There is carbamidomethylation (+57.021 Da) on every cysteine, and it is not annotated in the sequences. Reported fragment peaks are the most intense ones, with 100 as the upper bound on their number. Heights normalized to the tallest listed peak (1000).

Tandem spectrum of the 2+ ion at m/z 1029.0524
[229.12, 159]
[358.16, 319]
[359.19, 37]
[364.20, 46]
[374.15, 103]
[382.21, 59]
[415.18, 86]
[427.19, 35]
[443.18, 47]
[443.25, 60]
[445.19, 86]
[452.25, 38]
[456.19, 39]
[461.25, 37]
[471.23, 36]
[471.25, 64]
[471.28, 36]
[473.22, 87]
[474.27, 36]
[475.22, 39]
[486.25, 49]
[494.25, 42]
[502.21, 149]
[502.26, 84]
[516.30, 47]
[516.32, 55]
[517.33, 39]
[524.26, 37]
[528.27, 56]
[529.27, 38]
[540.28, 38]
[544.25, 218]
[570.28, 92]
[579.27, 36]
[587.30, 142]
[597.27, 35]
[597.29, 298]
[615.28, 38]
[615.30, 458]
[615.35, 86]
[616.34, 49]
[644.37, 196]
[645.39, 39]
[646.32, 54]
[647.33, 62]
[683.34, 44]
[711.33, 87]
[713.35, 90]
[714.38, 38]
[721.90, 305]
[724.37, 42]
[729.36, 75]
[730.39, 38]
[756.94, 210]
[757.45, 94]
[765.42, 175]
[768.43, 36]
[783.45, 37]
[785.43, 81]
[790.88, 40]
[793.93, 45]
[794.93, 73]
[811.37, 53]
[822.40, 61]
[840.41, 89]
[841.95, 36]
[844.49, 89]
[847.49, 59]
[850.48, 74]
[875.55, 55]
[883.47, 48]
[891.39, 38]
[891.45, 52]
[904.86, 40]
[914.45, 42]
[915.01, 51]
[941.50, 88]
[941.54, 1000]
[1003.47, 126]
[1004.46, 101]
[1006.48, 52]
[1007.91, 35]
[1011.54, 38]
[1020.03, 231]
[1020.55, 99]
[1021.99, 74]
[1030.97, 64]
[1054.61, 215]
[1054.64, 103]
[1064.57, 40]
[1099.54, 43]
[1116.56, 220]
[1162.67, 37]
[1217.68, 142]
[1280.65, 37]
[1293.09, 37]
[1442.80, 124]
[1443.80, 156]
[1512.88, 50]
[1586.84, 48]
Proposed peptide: LDEIGSPQYLPSIQDILR (high, 99%)
PTMs: none
Chemical formula: C92H149N23O30
Error: +3.0 ppm
Intensity explained: 59%
Bond coverage: 12 of 17
Observed mass: 2056.090 Da
Order not shown by the fragments: L1-D2, P7-Q8, D15-R18
Explained peaks:
| m/z | ion |
|---|---|
| 229.12 | b(2) |
| 358.16 | b(3) |
| 415.18 | internal-DEIG |
| 443.25 | a(4) |
| 471.25 | b(4) |
| 502.26 | internal-PQYL |
| 516.32 | y(4) |
| 528.27 | b(5) |
| 587.30 | a(6) |
| 597.29 | b(6)-H2O |
| 615.30 | b(6) |
| 644.37 | y(5) |
| 721.90 | y(12)^2+ |
| 757.45 | y(6) |
| 765.42 | y(13)^2+ |
| 785.43 | y(14)-NH3^2+ |
| 793.93 | y(14)^2+ |
| 822.40 | b(8)-H2O |
| 840.41 | b(8) |
| 841.95 | y(15)-NH3^2+ |
| 844.49 | y(7) |
| 850.48 | y(15)^2+ |
| 915.01 | y(16)^2+ |
| 941.54 | y(8) |
| 1003.47 | b(9) |
| 1020.03 | precursor-H2O^2+ |
| 1020.55 | precursor-NH3^2+ |
| 1054.61 | y(9) |
| 1099.54 | b(10)-NH3 |
| 1116.56 | b(10) |
| 1217.68 | y(10) |
| 1442.80 | y(12) |
| 1443.80 | y(12) M+1 |
| 1586.84 | y(14) |
Probably co-isolated: VNCVAPGPVWTPLVIASFK, charge 2, m/z 1028.06; its peaks: b(3) 374.15, y(4) 452.25, b(4) 473.22, b(5) 544.25

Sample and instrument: Sample from Adineta vaga. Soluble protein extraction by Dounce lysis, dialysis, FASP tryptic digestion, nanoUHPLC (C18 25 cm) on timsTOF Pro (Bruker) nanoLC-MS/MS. Conditions of this sample: material: whole animal soluble protein extract. The protein sample was treated with trypsin for digestion. Tandem mass spectra were obtained on timsTOF Pro.